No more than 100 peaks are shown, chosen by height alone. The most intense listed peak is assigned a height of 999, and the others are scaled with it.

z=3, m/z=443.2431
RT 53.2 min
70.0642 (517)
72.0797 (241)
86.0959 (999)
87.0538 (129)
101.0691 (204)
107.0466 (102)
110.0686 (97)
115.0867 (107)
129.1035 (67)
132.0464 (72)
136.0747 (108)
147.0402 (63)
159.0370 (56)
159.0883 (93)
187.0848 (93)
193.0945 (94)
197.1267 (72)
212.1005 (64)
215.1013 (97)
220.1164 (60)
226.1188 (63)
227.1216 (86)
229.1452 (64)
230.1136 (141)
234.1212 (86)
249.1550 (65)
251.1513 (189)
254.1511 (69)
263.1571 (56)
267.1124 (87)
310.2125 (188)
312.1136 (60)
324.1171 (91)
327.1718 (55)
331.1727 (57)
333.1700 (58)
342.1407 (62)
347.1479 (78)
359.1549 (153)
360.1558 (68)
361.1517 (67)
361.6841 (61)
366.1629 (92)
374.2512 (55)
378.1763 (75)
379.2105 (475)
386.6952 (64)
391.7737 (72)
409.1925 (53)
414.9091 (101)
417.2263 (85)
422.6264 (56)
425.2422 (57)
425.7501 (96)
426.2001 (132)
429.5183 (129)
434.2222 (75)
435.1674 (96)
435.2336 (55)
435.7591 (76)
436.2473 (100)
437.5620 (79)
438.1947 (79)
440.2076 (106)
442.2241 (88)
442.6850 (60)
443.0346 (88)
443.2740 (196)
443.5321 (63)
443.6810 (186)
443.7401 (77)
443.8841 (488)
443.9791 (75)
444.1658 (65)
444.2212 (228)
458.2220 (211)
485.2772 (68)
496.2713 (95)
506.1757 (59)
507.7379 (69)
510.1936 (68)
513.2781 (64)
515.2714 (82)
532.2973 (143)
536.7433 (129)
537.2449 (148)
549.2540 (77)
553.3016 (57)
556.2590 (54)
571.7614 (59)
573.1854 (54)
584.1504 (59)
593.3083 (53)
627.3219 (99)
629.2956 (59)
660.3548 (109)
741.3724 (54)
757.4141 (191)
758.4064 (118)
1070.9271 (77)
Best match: QTEVIPQWK[Carbamyl]R
Reliability: 85%
Lower-ranked matches: another sequence or form, 15%
Precursor mass error: +2.3 ppm
Share of listed intensity explained: 38%
Protein match: Large ribosomal subunit protein uL10 (rplJ, I3R884)
Residues: 8-17
Taxon: Haloferax mediterranei
Order taken from the database: Q1-T2, W8-R10
Labelled peaks: 70.0642 P immonium | 72.0797 V immonium | 86.0959 L/I immonium | 101.0691 a1 | 159.0883 W immonium | 212.1005 b2-H2O | 230.1136 b2 | 310.2125 int(VIP) | 359.1549 b3 | 360.1558 b3 13C | 379.2105 y5^2 | 435.7591 y6^2 | 437.5620 precursor-NH3^3 | 440.2076 b4-H2O | 458.2220 b4 | 485.2772 y7^2 | 515.2714 y3-NH3 | 532.2973 y3 | 553.3016 b5-H2O | 660.3548 y4 | 757.4141 y5

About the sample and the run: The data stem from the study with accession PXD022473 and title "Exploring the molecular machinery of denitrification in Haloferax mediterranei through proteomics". Organism(s): Haloferax mediterranei ATCC 33500. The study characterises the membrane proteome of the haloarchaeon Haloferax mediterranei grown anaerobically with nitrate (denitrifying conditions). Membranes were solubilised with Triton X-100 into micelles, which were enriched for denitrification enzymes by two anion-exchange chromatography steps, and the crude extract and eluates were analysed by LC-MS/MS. Conditions of this sample: strain: R-4 (ATCC 33500); material: membrane fraction (detergent micelles); genotype: wild type; treatment: anaerobic with 50 mM nitrate (denitrifying); time: 6 days anaerobic incubation; medium: 20% salt water with 0.5% yeast extract; extract: Triton X-100 solubilised membrane proteins; method: reversed-phase peptide LC, positive ESI QTOF, Auto MS/MS. Protein cleavage by trypsin. Fragmentation: CID.